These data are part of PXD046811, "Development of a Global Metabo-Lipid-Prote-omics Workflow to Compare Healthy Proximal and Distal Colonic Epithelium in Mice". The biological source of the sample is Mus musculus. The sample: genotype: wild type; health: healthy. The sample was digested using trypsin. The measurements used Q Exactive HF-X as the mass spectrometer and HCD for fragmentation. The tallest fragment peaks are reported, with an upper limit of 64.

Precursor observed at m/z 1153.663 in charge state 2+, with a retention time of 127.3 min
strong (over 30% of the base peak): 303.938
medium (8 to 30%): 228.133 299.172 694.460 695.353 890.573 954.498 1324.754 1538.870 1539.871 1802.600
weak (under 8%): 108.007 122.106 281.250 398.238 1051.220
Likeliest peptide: NLAVEQLTLSAEFPVPLPVLR
ID confidence: 90%
PTMs: none
Molecular formula: C107H176N26O30
Backbone bonds with an ion: 7 of 20
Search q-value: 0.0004
Order not shown by the fragments: N1-L2, E5-L7, T8-L9, S10-F13, P14-V15, P16-R21
Fragment matches: 228.133 (b2); 299.172 (b3); 398.238 (b4); 694.460 (y6); 890.573 (y8); 1324.754 (y12); 1538.870 (y14); 1539.871 (y14 13C)